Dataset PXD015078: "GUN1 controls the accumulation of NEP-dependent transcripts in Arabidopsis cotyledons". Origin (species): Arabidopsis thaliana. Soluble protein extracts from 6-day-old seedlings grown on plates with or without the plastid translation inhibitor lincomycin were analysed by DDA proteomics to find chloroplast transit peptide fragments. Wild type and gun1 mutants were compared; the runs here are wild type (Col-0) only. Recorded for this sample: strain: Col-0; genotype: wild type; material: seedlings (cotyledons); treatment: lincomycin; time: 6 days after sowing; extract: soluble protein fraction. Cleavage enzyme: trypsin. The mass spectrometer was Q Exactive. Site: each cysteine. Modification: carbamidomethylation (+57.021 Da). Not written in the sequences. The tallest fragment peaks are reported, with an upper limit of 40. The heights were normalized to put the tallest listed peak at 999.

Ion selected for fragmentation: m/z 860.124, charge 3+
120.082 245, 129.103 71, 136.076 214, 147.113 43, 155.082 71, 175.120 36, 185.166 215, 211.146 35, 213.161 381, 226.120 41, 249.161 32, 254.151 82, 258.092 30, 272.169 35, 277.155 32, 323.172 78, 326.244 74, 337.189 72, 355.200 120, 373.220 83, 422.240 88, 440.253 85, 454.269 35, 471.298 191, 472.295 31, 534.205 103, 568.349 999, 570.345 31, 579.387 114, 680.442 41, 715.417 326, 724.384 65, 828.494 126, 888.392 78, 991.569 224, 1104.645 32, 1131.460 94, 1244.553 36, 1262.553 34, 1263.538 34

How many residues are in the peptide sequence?
22 residues in total.

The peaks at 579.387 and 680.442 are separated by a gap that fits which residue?
Measured gap 101.055 versus residue mass 101.048: a match to threonine (T).

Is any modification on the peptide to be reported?
No, there is none to report.

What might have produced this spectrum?
- VILPGVTPCFECTIYLFPPQVK 99%

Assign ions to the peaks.
120.082 (imm F) | 129.103 (y_1-H2O) | 136.076 (imm Y) | 147.113 (y_1) | 155.082 (internal PG) | 185.166 (a_2) | 211.146 (internal LP) | 213.161 (b_2) | 226.120 (internal PQ) | 249.161 (internal IY-CO) | 254.151 (internal PGV) | 258.092 (internal PC) | 277.155 (internal IY) | 323.172 (internal PPQ) | 326.244 (b_3) | 355.200 (internal PGVT) | 422.240 (internal PPQV) | 454.269 (y_4-NH3) | 471.298 (y_4) | 534.205 (internal PCFE) | 568.349 (y_5) | 579.387 (b_6) | 680.442 (b_7) | 715.417 (y_6) | 828.494 (y_7) | 991.569 (y_8) | 1104.645 (y_9)

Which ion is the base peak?
The ion observed at m/z 568.349 is y_5. It represents the last 5 residues (PPQVK), charge 1+.